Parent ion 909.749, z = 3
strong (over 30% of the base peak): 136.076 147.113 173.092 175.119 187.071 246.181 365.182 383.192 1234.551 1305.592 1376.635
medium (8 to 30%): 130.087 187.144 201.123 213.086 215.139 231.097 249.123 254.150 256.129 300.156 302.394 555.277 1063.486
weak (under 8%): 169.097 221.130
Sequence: EGLTATTFEEDGVAAGNHEYC[Carbamidomethyl]VEVK as its M+1 isotope - 90%
Matched intensity: 74%
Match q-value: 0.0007
Precursor neutral mass: 2726.225 Da (M+1 peak)
Marked peaks:
1376.635,y12
187.071,b2
147.113,y1
246.181,y2
1305.592,y11
136.076,imm Y
383.192,b4-H2O
1234.551,y10
173.092,int. TA
1063.486,y8
130.087,y1-NH3
215.139,int. LT
300.156,b3
187.144,int. LT-CO
249.123,int. TF
555.277,b6-H2O
221.130,int. TF-CO

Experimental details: The proteins underwent trypsin digestion. The experiment used Q Exactive as its mass spectrometer.